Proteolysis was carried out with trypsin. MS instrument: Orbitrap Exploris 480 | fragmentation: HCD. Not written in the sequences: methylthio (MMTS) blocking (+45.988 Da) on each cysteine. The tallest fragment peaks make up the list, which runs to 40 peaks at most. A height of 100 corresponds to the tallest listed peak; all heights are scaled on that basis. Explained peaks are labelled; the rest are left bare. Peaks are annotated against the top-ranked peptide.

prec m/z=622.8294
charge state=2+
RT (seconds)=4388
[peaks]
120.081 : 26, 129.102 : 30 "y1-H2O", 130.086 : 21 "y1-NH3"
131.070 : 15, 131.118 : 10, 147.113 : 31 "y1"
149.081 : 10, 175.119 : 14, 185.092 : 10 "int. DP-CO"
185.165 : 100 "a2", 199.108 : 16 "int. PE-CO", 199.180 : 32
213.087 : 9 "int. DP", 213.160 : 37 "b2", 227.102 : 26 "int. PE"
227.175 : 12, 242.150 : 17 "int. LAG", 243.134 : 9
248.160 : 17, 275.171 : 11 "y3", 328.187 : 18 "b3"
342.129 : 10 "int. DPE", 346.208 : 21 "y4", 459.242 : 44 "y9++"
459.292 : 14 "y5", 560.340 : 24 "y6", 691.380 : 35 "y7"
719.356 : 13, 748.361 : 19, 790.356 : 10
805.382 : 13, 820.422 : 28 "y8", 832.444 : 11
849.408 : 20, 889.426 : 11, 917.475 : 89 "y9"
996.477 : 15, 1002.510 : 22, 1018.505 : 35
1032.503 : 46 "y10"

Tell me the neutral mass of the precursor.
Evaluating 2 × (m/z − 1.00728) gives 1243.644 Da.

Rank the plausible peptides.
VLDPEMTLAGAK - 99%